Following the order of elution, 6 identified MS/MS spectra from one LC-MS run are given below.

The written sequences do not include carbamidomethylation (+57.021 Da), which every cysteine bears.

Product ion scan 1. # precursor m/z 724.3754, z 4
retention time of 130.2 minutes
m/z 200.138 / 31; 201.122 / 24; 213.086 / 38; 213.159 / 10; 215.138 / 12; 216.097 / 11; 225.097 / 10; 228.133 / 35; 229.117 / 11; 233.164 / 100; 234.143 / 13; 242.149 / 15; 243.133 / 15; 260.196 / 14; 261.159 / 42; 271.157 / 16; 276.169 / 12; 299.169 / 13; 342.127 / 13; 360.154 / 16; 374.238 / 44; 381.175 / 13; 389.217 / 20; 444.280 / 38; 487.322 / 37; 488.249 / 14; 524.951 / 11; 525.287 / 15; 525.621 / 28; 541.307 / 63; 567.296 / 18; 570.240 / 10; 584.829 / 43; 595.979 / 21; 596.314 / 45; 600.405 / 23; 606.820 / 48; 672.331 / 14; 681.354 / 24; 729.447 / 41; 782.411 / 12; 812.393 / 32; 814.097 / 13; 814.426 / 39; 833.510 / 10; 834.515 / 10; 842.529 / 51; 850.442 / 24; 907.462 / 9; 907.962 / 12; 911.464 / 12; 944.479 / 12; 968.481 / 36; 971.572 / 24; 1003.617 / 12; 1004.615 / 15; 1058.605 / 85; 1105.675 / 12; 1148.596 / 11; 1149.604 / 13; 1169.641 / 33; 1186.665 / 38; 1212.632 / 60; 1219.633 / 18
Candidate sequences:
- HSLITEMVGLNPDFKPPADYKPPATR | 90%
Monoisotopic mass: 2893.4796 Da
Matched intensity: 27%
Residues the ladder does not order: H1-S2, L3-E6, P12-K15, P16-K21, P22-R26
Annotation:
m/z 200.138 / 31 ?; 201.122 / 24 ?; 213.086 / 38 ?; 213.159 / 10 ?; 215.138 / 12 ?; 216.097 / 11 ?; 225.097 / 10 b2; 228.133 / 35 ?; 229.117 / 11 ?; 233.164 / 100 ?; 234.143 / 13 ?; 242.149 / 15 ?; 243.133 / 15 ?; 260.196 / 14 ?; 261.159 / 42 ?; 271.157 / 16 y5++; 276.169 / 12 ?; 299.169 / 13 ?; 342.127 / 13 ?; 360.154 / 16 int EMV; 374.238 / 44 ?; 381.175 / 13 int PPAD; 389.217 / 20 int YKP; 444.280 / 38 ?; 487.322 / 37 ?; 488.249 / 14 int PDFK; 524.951 / 11 ?; 525.287 / 15 ?; 525.621 / 28 ?; 541.307 / 63 y5; 567.296 / 18 y15+++; 570.240 / 10 ?; 584.829 / 43 ?; 595.979 / 21 ?; 596.314 / 45 ?; 600.405 / 23 ?; 606.820 / 48 y11++; 672.331 / 14 int PPADYK; 681.354 / 24 b6; 729.447 / 41 ?; 782.411 / 12 ?; 812.393 / 32 b7; 814.097 / 13 ?; 814.426 / 39 ?; 833.510 / 10 ?; 834.515 / 10 ?; 842.529 / 51 ?; 850.442 / 24 y15++; 907.462 / 9 y16++; 907.962 / 12 y16++ M+1; 911.464 / 12 b8; 944.479 / 12 ?; 968.481 / 36 b9; 971.572 / 24 ?; 1003.617 / 12 ?; 1004.615 / 15 ?; 1058.605 / 85 ?; 1105.675 / 12 ?; 1148.596 / 11 ?; 1149.604 / 13 ?; 1169.641 / 33 ?; 1186.665 / 38 ?; 1212.632 / 60 y11; 1219.633 / 18 ?

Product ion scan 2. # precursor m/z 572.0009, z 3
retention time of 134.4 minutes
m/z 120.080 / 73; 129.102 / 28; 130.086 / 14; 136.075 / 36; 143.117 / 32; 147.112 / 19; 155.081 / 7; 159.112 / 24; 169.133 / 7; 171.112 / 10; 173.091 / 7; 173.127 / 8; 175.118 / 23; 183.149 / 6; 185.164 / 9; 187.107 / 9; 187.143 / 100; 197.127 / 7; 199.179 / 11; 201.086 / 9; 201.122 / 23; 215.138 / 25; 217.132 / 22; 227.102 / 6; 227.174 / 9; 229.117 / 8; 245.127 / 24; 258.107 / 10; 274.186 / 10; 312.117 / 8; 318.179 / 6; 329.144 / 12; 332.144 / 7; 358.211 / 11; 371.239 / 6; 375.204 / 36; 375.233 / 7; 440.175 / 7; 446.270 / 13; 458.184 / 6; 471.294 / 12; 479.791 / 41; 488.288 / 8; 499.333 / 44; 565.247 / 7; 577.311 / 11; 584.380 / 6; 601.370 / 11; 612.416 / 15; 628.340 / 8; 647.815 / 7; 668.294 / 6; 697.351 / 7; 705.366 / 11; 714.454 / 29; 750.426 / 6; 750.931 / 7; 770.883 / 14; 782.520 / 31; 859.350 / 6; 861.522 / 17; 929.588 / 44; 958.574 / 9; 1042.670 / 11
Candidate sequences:
- TLEAEQIFGLLPVRK | 99%
Monoisotopic mass: 1712.9825 Da
Matched intensity: 42%
Residues the ladder does not order: T1-L2, E3-Q6, G9-L10, P12-R14
Annotation:
m/z 120.080 / 73 immonium F; 129.102 / 28 y1-H2O; 130.086 / 14 y1-NH3; 136.075 / 36 ?; 143.117 / 32 ?; 147.112 / 19 y1; 155.081 / 7 ?; 159.112 / 24 ?; 169.133 / 7 ?; 171.112 / 10 ?; 173.091 / 7 ?; 173.127 / 8 ?; 175.118 / 23 ?; 183.149 / 6 ?; 185.164 / 9 ?; 187.107 / 9 ?; 187.143 / 100 a2; 197.127 / 7 b2-H2O; 199.179 / 11 ?; 201.086 / 9 ?; 201.122 / 23 ?; 215.138 / 25 b2; 217.132 / 22 ?; 227.102 / 6 ?; 227.174 / 9 ?; 229.117 / 8 ?; 245.127 / 24 ?; 258.107 / 10 ?; 274.186 / 10 ?; 312.117 / 8 ?; 318.179 / 6 int IFG; 329.144 / 12 int AEQ; 332.144 / 7 ?; 358.211 / 11 ?; 371.239 / 6 ?; 375.204 / 36 ?; 375.233 / 7 ?; 440.175 / 7 ?; 446.270 / 13 ?; 458.184 / 6 int EAEQ; 471.294 / 12 ?; 479.791 / 41 ?; 488.288 / 8 ?; 499.333 / 44 y4; 565.247 / 7 ?; 577.311 / 11 ?; 584.380 / 6 ?; 601.370 / 11 ?; 612.416 / 15 y5; 628.340 / 8 ?; 647.815 / 7 ?; 668.294 / 6 ?; 697.351 / 7 ?; 705.366 / 11 ?; 714.454 / 29 ?; 750.426 / 6 y13++; 750.931 / 7 y13++ M+1; 770.883 / 14 ?; 782.520 / 31 y7; 859.350 / 6 ?; 861.522 / 17 ?; 929.588 / 44 y8; 958.574 / 9 ?; 1042.670 / 11 y9

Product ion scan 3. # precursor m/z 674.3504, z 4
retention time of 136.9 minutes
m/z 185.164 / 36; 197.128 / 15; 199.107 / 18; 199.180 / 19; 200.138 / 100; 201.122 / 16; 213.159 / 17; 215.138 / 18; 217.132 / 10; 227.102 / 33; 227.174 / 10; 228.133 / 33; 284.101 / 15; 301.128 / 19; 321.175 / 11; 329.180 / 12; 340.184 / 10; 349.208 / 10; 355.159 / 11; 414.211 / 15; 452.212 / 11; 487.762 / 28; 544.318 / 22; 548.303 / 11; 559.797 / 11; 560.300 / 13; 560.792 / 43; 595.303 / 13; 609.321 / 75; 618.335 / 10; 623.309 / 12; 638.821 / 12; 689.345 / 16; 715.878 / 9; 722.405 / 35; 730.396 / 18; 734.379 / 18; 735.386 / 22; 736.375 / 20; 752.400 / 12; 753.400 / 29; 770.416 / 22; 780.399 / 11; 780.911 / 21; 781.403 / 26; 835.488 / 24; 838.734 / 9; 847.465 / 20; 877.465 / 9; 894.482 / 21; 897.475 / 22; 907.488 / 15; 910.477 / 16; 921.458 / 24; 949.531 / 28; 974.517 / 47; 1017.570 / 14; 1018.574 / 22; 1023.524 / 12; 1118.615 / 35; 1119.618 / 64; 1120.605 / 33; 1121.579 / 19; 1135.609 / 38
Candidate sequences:
- QLLHNFPPEQLTSSGAPFWSGPKR | 90%
Monoisotopic mass: 2693.3714 Da
Matched intensity: 17%
Residues the ladder does not order: Q1-F6, P7-L11, S14-A16, S20-R24
Annotation:
m/z 185.164 / 36 ?; 197.128 / 15 ?; 199.107 / 18 ?; 199.180 / 19 ?; 200.138 / 100 ?; 201.122 / 16 ?; 213.159 / 17 ?; 215.138 / 18 ?; 217.132 / 10 ?; 227.102 / 33 ?; 227.174 / 10 ?; 228.133 / 33 ?; 284.101 / 15 ?; 301.128 / 19 ?; 321.175 / 11 ?; 329.180 / 12 ?; 340.184 / 10 ?; 349.208 / 10 ?; 355.159 / 11 ?; 414.211 / 15 ?; 452.212 / 11 ?; 487.762 / 28 y8++; 544.318 / 22 y5; 548.303 / 11 ?; 559.797 / 11 ?; 560.300 / 13 ?; 560.792 / 43 ?; 595.303 / 13 y11++; 609.321 / 75 ?; 618.335 / 10 ?; 623.309 / 12 ?; 638.821 / 12 y12++; 689.345 / 16 y13++; 715.878 / 9 ?; 722.405 / 35 ?; 730.396 / 18 y6; 734.379 / 18 ?; 735.386 / 22 b6-H2O; 736.375 / 20 b6-NH3; 752.400 / 12 ?; 753.400 / 29 b6; 770.416 / 22 ?; 780.399 / 11 ?; 780.911 / 21 ?; 781.403 / 26 ?; 835.488 / 24 ?; 838.734 / 9 ?; 847.465 / 20 ?; 877.465 / 9 y7; 894.482 / 21 ?; 897.475 / 22 ?; 907.488 / 15 ?; 910.477 / 16 ?; 921.458 / 24 ?; 949.531 / 28 ?; 974.517 / 47 y8; 1017.570 / 14 ?; 1018.574 / 22 ?; 1023.524 / 12 ?; 1118.615 / 35 ?; 1119.618 / 64 ?; 1120.605 / 33 ?; 1121.579 / 19 ?; 1135.609 / 38 ?
Apparently also in the isolation window: LLPELYNMVVR, charge 2, m/z 673.88; its peaks: b2 227.174, y5 618.335, y6 781.403, y7 894.482, y8 1023.524

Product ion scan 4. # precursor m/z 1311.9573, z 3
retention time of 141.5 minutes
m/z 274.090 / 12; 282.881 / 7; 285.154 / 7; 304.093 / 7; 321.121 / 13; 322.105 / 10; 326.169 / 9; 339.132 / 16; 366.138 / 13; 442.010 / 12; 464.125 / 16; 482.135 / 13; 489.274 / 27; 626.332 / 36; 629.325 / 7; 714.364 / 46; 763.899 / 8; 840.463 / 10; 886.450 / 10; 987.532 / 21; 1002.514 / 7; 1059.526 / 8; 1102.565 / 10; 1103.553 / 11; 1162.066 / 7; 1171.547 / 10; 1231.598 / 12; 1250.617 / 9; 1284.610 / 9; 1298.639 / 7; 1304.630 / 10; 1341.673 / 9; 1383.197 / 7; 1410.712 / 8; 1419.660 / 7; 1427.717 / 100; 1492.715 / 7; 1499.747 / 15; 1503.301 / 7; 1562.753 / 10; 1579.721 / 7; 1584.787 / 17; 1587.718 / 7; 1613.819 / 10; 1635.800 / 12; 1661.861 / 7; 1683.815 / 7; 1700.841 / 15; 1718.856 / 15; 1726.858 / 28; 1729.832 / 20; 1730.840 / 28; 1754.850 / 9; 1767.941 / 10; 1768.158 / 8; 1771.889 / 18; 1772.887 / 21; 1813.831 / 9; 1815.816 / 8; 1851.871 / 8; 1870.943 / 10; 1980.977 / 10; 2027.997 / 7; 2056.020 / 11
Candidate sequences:
- SM[Oxidation]SCPSTGLTEENLNQIGQVASSVPVEDFTIHGGLSR | 90%
Monoisotopic mass: 3932.8520 Da
Matched intensity: 54%
Residues the ladder does not order: S1-S3, P5-I17, G18-Q19, P25-V26, T30-I31, G33-R37
Annotation:
m/z 274.090 / 12 ?; 282.881 / 7 ?; 285.154 / 7 int GQV; 304.093 / 7 b3-H2O; 321.121 / 13 ?; 322.105 / 10 b3; 326.169 / 9 int PVE; 339.132 / 16 ?; 366.138 / 13 ?; 442.010 / 12 ?; 464.125 / 16 b4-H2O; 482.135 / 13 b4; 489.274 / 27 y5; 626.332 / 36 y6; 629.325 / 7 ?; 714.364 / 46 y13++; 763.899 / 8 y14++; 840.463 / 10 y8; 886.450 / 10 y17++; 987.532 / 21 y9; 1002.514 / 7 ?; 1059.526 / 8 ?; 1102.565 / 10 y10; 1103.553 / 11 ?; 1162.066 / 7 ?; 1171.547 / 10 ?; 1231.598 / 12 y11; 1250.617 / 9 ?; 1284.610 / 9 ?; 1298.639 / 7 ?; 1304.630 / 10 ?; 1341.673 / 9 ?; 1383.197 / 7 ?; 1410.712 / 8 ?; 1419.660 / 7 ?; 1427.717 / 100 y13; 1492.715 / 7 ?; 1499.747 / 15 ?; 1503.301 / 7 ?; 1562.753 / 10 ?; 1579.721 / 7 ?; 1584.787 / 17 ?; 1587.718 / 7 ?; 1613.819 / 10 y15; 1635.800 / 12 ?; 1661.861 / 7 ?; 1683.815 / 7 y16-NH3; 1700.841 / 15 y16; 1718.856 / 15 ?; 1726.858 / 28 y33++; 1729.832 / 20 ?; 1730.840 / 28 ?; 1754.850 / 9 y17-NH3; 1767.941 / 10 ?; 1768.158 / 8 ?; 1771.889 / 18 y17; 1772.887 / 21 y17 M+1; 1813.831 / 9 ?; 1815.816 / 8 ?; 1851.871 / 8 ?; 1870.943 / 10 y18; 1980.977 / 10 ?; 2027.997 / 7 ?; 2056.020 / 11 y20

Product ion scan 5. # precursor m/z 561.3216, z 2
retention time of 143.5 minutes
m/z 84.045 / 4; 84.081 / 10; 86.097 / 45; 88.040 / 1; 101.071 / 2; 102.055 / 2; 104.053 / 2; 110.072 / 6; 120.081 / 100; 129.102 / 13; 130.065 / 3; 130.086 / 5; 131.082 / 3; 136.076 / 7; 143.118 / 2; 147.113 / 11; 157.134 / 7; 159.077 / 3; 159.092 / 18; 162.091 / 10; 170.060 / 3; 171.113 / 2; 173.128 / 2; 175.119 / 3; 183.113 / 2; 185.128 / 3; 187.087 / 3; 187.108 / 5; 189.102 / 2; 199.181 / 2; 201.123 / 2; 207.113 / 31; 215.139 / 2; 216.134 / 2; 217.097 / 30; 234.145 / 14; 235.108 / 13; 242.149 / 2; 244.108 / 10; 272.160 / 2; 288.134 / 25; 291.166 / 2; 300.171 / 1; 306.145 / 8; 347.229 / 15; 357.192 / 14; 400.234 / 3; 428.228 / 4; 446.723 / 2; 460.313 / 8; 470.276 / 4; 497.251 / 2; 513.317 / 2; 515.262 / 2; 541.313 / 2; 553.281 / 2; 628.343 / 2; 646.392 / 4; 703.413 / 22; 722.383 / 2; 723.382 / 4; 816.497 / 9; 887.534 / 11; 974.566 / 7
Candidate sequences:
- FSALGWILSK | 99%
Monoisotopic mass: 1120.6281 Da
Matched intensity: 85%
Residues the ladder does not order: none
Annotation:
m/z 84.045 / 4 ?; 84.081 / 10 immonium K-NH3; 86.097 / 45 immonium L/I; 88.040 / 1 ?; 101.071 / 2 ?; 102.055 / 2 ?; 104.053 / 2 ?; 110.072 / 6 ?; 120.081 / 100 immonium F; 129.102 / 13 y1-H2O; 130.065 / 3 ?; 130.086 / 5 y1-NH3; 131.082 / 3 int SA-CO; 136.076 / 7 ?; 143.118 / 2 int LG-CO; 147.113 / 11 y1; 157.134 / 7 int AL-CO; 159.077 / 3 int SA; 159.092 / 18 immonium W; 162.091 / 10 ?; 170.060 / 3 ?; 171.113 / 2 int LG; 173.128 / 2 int LS-CO; 175.119 / 3 ?; 183.113 / 2 int LS-H2O; 185.128 / 3 int AL; 187.087 / 3 ?; 187.108 / 5 ?; 189.102 / 2 ?; 199.181 / 2 ?; 201.123 / 2 int LS; 207.113 / 31 a2; 215.139 / 2 ?; 216.134 / 2 y2-H2O; 217.097 / 30 b2-H2O; 234.145 / 14 y2; 235.108 / 13 b2; 242.149 / 2 int ALG; 244.108 / 10 int GW; 272.160 / 2 int SAL; 288.134 / 25 b3-H2O; 291.166 / 2 ?; 300.171 / 1 int WI; 306.145 / 8 b3; 347.229 / 15 y3; 357.192 / 14 int LGW; 400.234 / 3 ?; 428.228 / 4 int ALGW; 446.723 / 2 ?; 460.313 / 8 y4; 470.276 / 4 int LGWI; 497.251 / 2 ?; 513.317 / 2 ?; 515.262 / 2 ?; 541.313 / 2 ?; 553.281 / 2 ?; 628.343 / 2 ?; 646.392 / 4 y5; 703.413 / 22 y6; 722.383 / 2 ?; 723.382 / 4 ?; 816.497 / 9 y7; 887.534 / 11 y8; 974.566 / 7 y9

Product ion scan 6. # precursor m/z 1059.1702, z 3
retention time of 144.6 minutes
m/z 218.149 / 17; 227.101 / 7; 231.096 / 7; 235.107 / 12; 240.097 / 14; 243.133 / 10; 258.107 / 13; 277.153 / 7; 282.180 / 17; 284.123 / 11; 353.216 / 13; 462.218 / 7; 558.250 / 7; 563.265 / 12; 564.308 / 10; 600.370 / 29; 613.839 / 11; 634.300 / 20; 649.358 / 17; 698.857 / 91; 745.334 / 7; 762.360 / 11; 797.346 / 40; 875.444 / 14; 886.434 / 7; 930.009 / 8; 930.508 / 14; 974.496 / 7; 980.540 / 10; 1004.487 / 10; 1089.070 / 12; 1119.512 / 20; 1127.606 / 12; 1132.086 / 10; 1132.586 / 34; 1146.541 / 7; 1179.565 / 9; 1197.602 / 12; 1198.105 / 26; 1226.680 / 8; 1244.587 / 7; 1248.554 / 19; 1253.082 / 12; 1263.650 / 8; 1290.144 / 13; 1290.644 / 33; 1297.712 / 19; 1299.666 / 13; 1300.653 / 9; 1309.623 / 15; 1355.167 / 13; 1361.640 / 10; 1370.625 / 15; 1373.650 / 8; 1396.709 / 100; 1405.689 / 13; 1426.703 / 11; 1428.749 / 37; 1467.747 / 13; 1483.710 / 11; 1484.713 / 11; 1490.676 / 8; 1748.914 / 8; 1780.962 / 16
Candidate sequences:
- ATEQQLEEMRVQLEELEDELQATEDAK | 99%
Monoisotopic mass: 3174.4874 Da
Matched intensity: 21%
Residues the ladder does not order: A1-Q4, E7-E14, E24-D25, A26-K27
Annotation:
m/z 218.149 / 17 y2; 227.101 / 7 ?; 231.096 / 7 ?; 235.107 / 12 ?; 240.097 / 14 ?; 243.133 / 10 ?; 258.107 / 13 ?; 277.153 / 7 ?; 282.180 / 17 ?; 284.123 / 11 b3-H2O; 353.216 / 13 ?; 462.218 / 7 y4; 558.250 / 7 b5; 563.265 / 12 y5; 564.308 / 10 ?; 600.370 / 29 ?; 613.839 / 11 ?; 634.300 / 20 y6; 649.358 / 17 ?; 698.857 / 91 ?; 745.334 / 7 y7-NH3; 762.360 / 11 y7; 797.346 / 40 ?; 875.444 / 14 y8; 886.434 / 7 ?; 930.009 / 8 ?; 930.508 / 14 ?; 974.496 / 7 ?; 980.540 / 10 ?; 1004.487 / 10 y9; 1089.070 / 12 ?; 1119.512 / 20 y10; 1127.606 / 12 ?; 1132.086 / 10 ?; 1132.586 / 34 ?; 1146.541 / 7 ?; 1179.565 / 9 y20-H2O++; 1197.602 / 12 ?; 1198.105 / 26 ?; 1226.680 / 8 ?; 1244.587 / 7 ?; 1248.554 / 19 y11; 1253.082 / 12 y21++; 1263.650 / 8 ?; 1290.144 / 13 ?; 1290.644 / 33 ?; 1297.712 / 19 ?; 1299.666 / 13 ?; 1300.653 / 9 ?; 1309.623 / 15 y22++; 1355.167 / 13 ?; 1361.640 / 10 y12; 1370.625 / 15 ?; 1373.650 / 8 y23++; 1396.709 / 100 ?; 1405.689 / 13 ?; 1426.703 / 11 ?; 1428.749 / 37 ?; 1467.747 / 13 ?; 1483.710 / 11 ?; 1484.713 / 11 ?; 1490.676 / 8 y13; 1748.914 / 8 ?; 1780.962 / 16 ?
Apparently also in the isolation window: KLIGDPNLEFVAMPALAPPEVQMDPTLAAK, charge 3, m/z 1059.57; its peaks: y6 600.370, y9 974.496, b9 980.540, b10 1127.606, b11 1226.680, b12 1297.712, y13 1396.709, b13 1428.749, y14 1467.747, y17 1748.914, b17 1780.962

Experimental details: Derived from Sparus aurata. Sample details: material: skin mucus; treatment: hypoxia. The digest was prepared with trypsin. What were the spectra measured on? Q Exactive.